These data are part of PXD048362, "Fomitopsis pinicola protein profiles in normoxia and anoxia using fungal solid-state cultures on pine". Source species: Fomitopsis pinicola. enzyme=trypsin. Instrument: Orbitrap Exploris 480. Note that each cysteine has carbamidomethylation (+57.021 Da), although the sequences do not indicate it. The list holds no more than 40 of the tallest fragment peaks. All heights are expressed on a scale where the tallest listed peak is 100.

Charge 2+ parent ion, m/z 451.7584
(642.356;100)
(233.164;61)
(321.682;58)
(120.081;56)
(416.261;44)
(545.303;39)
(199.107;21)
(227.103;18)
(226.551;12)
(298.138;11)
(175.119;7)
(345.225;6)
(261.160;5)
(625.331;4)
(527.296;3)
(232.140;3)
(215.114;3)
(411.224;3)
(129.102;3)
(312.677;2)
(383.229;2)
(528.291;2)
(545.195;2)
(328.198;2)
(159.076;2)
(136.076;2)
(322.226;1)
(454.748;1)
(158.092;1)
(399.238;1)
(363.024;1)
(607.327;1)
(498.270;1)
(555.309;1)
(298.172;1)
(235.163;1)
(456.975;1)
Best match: FLPEAIGR (50%); alternatively FIPEAIGR (50%)
The sequence fits with Ile and with Leu.
Observed mass: 901.502 Da
Assignments, taking the likeliest candidate:
y6+: 642.356
a2+: 233.164
y6++: 321.682
F immonium: 120.081
y4+: 416.261
y5+: 545.303
internal PE-CO: 199.107
internal PE: 227.103
internal PEA: 298.138
y1+: 175.119
y3+: 345.225
b2+: 261.160
y6-NH3+: 625.331
y5-H2O+: 527.296
y2+: 232.140
y2-NH3+: 215.114
internal LPEA: 411.224
y6-H2O++: 312.677
y3-NH3+: 328.198
y1-NH3+: 158.092
y4-NH3+: 399.238